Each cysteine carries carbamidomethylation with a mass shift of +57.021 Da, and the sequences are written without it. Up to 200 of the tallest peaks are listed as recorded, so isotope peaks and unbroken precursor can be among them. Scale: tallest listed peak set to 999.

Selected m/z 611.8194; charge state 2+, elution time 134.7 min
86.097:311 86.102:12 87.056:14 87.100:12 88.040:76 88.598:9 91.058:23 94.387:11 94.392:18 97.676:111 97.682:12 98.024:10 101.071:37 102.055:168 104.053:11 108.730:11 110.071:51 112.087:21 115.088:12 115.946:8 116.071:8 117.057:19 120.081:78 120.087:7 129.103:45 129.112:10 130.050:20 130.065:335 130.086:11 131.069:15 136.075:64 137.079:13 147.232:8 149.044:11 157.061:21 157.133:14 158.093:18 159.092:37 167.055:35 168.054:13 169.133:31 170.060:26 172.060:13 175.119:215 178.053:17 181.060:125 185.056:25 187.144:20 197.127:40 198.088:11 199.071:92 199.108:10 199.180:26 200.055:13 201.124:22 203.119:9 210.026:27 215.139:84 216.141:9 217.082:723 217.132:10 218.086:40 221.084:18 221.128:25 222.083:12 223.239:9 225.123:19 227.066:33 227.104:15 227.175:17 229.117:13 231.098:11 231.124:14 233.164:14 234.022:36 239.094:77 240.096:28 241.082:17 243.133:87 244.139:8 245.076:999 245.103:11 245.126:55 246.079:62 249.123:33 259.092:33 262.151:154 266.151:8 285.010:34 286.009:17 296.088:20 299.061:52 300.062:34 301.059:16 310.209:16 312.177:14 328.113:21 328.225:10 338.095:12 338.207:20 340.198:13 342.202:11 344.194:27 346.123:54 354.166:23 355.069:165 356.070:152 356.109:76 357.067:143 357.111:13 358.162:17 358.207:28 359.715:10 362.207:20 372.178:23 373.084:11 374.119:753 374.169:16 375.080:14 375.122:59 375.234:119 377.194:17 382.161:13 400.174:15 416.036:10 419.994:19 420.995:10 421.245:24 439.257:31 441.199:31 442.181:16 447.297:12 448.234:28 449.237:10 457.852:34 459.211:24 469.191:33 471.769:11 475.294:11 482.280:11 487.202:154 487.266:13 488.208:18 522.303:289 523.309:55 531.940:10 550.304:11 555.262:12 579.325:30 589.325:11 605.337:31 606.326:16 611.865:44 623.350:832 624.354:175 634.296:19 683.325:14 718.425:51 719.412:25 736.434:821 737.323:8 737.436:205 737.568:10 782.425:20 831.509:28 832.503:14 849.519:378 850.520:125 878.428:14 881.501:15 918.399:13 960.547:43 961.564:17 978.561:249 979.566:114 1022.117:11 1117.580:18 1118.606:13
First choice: DEELLTFLSR [confident]
Calculated monoisotopic mass: 1221.6241 Da
Error: +0.1 ppm
Cleavages seen: 8 of 9
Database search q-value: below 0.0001
Taxon: Leishmania tarentolae
Observed mass: 1221.624 Da
Stretches of unproven order: D1-E2
Fragment ions:
L/I immonium: 86.097
L/I immonium+i: 87.100
a1: 88.040
E immonium: 102.055
R-17 immonium: 112.087
F immonium: 120.081
R immonium: 129.112
y1-17: 158.093
y1: 175.119
LT-28 internal: 187.144
LT-18 internal: 197.127
LL-28 internal: 199.180
LS internal: 201.124
LT internal: 215.139
LT internal+i: 216.141
a2: 217.082
a2+i: 218.086
TF-28 internal: 221.128
EL-18 internal: 225.123
b2-18: 227.066
LL internal: 227.175
EE-28 internal: 231.098
EE-18 internal: 241.082
EL internal: 243.133
y2-18: 244.139
b2: 245.076
y2-17: 245.126
b2+i: 246.079
TF internal: 249.123
EE internal: 259.092
y2: 262.151
LLT-18 internal: 310.209
y5(2+): 312.177
LLT internal: 328.225
LTF-18 internal: 344.194
a3: 346.123
EEL-18 internal: 354.166
b3-18: 356.109
b3-18+i: 357.111
y3-17: 358.207
y6-18(2+): 359.715
LTF internal: 362.207
EEL internal: 372.178
b3: 374.119
b3+i: 375.122
y3: 375.234
TFLS internal: 449.237
a4: 459.211
b4-18: 469.191
LLTF internal: 475.294
b4: 487.202
b4+i: 488.208
y4: 522.303
y4+i: 523.309
y5-18: 605.337
y5-17: 606.326
y5: 623.350
y5+i: 624.354
b6-18: 683.325
y6-18: 718.425
y6-17: 719.412
y6: 736.434
y6+i: 737.436
y7-18: 831.509
y7: 849.519
y7+i: 850.520
y8-18: 960.547
y8: 978.561
y8+i: 979.566

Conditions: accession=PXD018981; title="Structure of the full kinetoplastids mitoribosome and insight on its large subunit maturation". Species listed for the study: Leishmania tarentolae and Trypanosoma cruzi cruzi. The digestion used trypsin. Instrument and fragmentation method: Q Exactive, HCD.